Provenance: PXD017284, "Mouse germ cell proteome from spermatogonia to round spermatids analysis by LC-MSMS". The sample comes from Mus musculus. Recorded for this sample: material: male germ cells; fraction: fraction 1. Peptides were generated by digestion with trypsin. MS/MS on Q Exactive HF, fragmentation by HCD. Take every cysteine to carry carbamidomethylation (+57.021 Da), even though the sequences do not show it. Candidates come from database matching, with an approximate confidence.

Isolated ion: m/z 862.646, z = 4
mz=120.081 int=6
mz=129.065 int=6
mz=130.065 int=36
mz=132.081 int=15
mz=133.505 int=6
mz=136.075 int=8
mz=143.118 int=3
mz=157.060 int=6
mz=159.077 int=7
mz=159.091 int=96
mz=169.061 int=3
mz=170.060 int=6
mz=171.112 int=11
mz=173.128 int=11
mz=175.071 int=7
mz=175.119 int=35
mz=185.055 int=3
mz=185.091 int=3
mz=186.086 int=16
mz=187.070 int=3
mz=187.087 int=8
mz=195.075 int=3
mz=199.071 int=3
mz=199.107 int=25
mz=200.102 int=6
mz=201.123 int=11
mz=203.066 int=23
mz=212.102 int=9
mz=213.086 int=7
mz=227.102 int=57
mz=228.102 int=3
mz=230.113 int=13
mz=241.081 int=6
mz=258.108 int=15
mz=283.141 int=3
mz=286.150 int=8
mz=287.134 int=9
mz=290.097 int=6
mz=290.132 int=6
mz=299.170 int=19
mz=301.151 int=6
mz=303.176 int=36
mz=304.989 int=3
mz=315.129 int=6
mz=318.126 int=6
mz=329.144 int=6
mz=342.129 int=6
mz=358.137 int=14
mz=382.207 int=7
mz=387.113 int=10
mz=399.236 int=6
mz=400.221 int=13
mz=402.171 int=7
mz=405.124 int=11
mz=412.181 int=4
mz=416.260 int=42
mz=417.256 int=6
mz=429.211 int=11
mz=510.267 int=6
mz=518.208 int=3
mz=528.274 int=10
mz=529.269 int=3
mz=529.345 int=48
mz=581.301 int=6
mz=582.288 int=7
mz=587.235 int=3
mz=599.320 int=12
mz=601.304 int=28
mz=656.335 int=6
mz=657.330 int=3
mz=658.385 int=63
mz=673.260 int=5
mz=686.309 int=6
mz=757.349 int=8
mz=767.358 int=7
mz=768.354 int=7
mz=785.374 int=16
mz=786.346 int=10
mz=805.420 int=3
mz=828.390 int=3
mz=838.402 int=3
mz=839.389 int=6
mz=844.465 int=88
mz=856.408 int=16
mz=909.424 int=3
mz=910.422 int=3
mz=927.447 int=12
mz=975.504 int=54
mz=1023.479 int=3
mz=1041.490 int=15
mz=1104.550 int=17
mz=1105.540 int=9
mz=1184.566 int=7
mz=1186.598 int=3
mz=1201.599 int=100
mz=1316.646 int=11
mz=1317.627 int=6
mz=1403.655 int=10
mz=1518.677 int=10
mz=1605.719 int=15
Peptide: VAQTQAGEAAGGWTGQESLSDSDPEMWELLQR
Conf.: 0.99
Mods: none
Calculated monoisotopic mass: 3446.5685 Da
Explained intensity: 84%
Bonds covered: 22 of 31
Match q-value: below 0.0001
Protein: Serine hydroxymethyltransferase, mitochondrial (Shmt2, Q9CZN7)
Organism: Mus musculus
Observed mass: 3446.555 Da
Ion assignments:
1201.599 → y9
159.091 → immonium W
844.465 → y6
658.385 → y5
227.102 → int(PE)
975.504 → y7
529.345 → y4
416.260 → y3
303.176 → y2
175.119 → y1
601.304 → y9 2+
199.107 → int(PE-CO)
203.066 → int(SD)
299.170 → b3
1104.550 → y8
785.374 → b8
856.408 → b9
186.086 → int(GQ)
1605.719 → y13
258.108 → int(QE)
1041.490 → b12
230.113 → int(QT)
400.221 → b4
927.447 → b10
599.320 → b6
405.124 → int(SDSD)
201.123 → int(SL)
429.211 → int(WEL)
171.112 → b2
173.128 → int(SL-CO)
1403.655 → y11
786.346 → int(PEMWEL)
1518.677 → y12
528.274 → b5
287.134 → int(TGQ)
212.102 → int(QT-H2O)
286.150 → y2-NH3
213.086 → int(DP)
159.077 → int(TG)
582.288 → b6-NH3
382.207 → b4-H2O
768.354 → b8-NH3
767.358 → b8-H2O
175.071 → int(SD-CO)
1184.566 → y9-NH3
581.301 → b6-H2O
200.102 → int(AQ)
656.335 → b7
510.267 → b5-H2O
839.389 → b9-NH3
301.151 → int(AQT)
129.065 → int(AG)
329.144 → int(AGEA)
399.236 → y3-NH3
342.129 → int(DPE)
290.132 → int(MW-CO)
315.129 → int(GQE)
290.097 → int(SDS)
318.126 → int(MW)
673.260 → int(PEMWE)
143.118 → a2
169.061 → int(GE-H2O)
838.402 → b9-H2O
185.091 → int(DP-CO)
1023.479 → b12-H2O
187.070 → int(GE)
283.141 → int(AQT-H2O)
910.422 → b10-NH3
185.055 → int(SD-H2O)